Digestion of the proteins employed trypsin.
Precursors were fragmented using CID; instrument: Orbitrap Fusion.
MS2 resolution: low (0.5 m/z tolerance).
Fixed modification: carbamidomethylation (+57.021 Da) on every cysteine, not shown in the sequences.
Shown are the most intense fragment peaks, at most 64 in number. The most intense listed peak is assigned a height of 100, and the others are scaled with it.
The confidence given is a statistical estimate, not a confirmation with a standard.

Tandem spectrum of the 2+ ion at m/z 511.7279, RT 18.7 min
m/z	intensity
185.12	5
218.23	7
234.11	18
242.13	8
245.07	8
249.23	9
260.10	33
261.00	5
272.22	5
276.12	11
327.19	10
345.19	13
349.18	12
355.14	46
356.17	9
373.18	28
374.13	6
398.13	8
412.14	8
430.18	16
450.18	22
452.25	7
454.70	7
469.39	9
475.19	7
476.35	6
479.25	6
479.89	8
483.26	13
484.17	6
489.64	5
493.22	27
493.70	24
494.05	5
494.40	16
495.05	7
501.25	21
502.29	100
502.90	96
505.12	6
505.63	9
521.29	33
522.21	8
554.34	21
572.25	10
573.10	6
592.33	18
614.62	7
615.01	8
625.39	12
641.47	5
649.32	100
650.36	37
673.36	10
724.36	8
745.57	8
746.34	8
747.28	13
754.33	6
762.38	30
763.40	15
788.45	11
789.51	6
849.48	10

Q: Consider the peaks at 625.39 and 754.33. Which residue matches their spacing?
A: Observed difference: 128.94. Matching residue: glutamate (E). Residue mass: 129.04.

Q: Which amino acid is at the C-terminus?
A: R (arginine).

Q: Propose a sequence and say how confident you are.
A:
  GPNEAYDTR: 95%

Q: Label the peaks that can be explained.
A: 276.12 [y2], 373.18 [y3-H2O], 398.13 [b4], 452.25 [b5-NH3], 469.39 [b5], 483.26 [y8^2+], 502.29 [prec-H2O^2+], 554.34 [y4], 625.39 [y5], 747.28 [b7], 754.33 [y6]

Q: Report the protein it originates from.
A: Uncharacterized protein (AB1Y20_000927, A0AB34K6S2), residues 18 to 26.

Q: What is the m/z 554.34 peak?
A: m/z 554.34: y4, the last 4 residues (YDTR), charge 1+.